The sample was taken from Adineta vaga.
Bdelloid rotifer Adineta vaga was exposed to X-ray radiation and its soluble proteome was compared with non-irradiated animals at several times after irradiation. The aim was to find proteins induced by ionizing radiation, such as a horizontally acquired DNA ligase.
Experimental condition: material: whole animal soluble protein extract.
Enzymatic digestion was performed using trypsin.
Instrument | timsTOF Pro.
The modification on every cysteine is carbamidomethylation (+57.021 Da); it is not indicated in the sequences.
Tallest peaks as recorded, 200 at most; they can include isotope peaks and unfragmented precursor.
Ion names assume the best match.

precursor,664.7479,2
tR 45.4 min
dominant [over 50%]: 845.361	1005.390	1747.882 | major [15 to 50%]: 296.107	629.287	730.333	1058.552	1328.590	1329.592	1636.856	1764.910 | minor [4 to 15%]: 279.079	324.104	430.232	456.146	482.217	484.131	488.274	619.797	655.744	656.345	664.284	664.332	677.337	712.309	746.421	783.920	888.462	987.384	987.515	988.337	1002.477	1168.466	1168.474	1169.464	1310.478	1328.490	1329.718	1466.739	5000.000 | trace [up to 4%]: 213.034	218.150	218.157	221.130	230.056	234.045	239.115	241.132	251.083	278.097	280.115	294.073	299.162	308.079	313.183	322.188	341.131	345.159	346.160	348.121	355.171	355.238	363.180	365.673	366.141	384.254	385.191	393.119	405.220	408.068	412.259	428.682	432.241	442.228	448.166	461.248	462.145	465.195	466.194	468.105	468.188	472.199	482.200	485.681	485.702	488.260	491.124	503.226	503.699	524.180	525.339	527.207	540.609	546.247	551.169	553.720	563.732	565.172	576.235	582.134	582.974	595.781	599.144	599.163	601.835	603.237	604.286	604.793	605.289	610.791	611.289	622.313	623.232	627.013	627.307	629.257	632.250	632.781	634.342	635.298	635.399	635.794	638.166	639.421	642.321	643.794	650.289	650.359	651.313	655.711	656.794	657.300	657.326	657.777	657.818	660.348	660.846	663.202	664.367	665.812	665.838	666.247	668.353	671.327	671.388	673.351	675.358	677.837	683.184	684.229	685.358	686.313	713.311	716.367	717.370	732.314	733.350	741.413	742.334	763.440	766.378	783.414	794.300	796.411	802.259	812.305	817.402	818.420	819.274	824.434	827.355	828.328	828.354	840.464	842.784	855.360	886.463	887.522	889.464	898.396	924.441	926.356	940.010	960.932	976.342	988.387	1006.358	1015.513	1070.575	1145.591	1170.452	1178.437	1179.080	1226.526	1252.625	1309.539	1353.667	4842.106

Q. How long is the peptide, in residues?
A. The peptide is 9 residues long.

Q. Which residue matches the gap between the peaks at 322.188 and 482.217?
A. Measured gap 160.029 versus residue mass 160.031: a match to cysteine (C) with carbamidomethylation.

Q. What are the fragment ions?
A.
* 296.107 = a_2
* 322.188 = y_2
* 324.104 = b_2
* 365.673 = y_5^2+
* 465.195 = y_3-NH3
* 482.217 = y_3
* 484.131 = b_3
* 524.180 = CDTF internal
* 599.163 = b_4
* 629.287 = y_4
* 655.744 = precursor-H2O^2+
* 730.333 = y_5
* 827.355 = y_6-H2O
* 828.328 = y_6-NH3
* 828.354 = y_6-H2O iso1
* 845.361 = y_6
* 987.384 = y_7-H2O
* 988.387 = y_7-H2O iso1
* 1005.390 = y_7
* 1168.466 = y_8
* 1169.464 = y_8 iso1
* 1328.490 = precursor

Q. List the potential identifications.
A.
1. CYCDTFCFR: 99%

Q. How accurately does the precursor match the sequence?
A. The computed m/z is 664.7465; the error is therefore +2.1 ppm.

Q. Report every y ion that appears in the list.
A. y2, y3, y4, y5, y6, y7 and y8.

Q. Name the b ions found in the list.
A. b2, b3 and b4.